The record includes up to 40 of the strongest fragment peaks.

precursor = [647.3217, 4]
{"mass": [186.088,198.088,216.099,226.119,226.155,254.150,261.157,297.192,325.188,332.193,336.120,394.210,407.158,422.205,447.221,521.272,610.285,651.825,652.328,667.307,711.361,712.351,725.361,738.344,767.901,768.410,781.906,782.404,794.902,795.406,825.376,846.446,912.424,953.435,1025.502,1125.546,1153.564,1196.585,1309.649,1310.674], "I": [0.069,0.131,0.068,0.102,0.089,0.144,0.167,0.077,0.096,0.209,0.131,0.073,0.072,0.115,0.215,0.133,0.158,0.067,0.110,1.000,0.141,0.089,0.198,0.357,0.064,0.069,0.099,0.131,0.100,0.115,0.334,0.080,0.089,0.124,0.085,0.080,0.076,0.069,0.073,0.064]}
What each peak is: {"261.16": "y2 +NK", "332.19": "y3 +A", "447.22": "y4 +D", "610.29": "y5 +Y", "667.31": "y6 +G", "738.34": "y7 +A", "825.38": "y8 +S", "953.44": "y10 +GA", "254.15": "b3 +GPV", "325.19": "b4 +A", "651.83": "b14^2", "725.36": "b15^2 +F", "781.91": "b16^2 +L", "422.21": "b5-17", "521.27": "b6-17", "226.16": "a3", "297.19": "a4", "186.09": "int AN", "198.09": "int GAS-18", "216.10": "int GAS", "336.12": "int GYD", "407.16": "int AGYD", "782.40": "b16^2 isotope"}
Shortlist:
1) GPVANVDAVVGHEGFLAGASAGYDANK - high
Modifications: none | Chemical formula: C113H172N32O38 | Calculated monoisotopic mass: 2585.2510 Da | Precursor error: +2.6 ppm | Matched intensity: 74% | Backbone bonds with an ion: 13 of 26 | Measured neutral mass: 2585.258 Da | Stretches of unproven order: G1-V3, N5-G14, G18-A19, N26-K27

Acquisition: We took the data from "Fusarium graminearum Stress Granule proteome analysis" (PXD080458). The sample comes from Fusarium graminearum. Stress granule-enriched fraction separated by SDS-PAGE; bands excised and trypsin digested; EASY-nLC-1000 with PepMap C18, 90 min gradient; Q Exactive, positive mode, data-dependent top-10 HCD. Sample conditions: extract: stress granule-enriched fraction. The protein sample was treated with trypsin for digestion. The instrument was Q Exactive.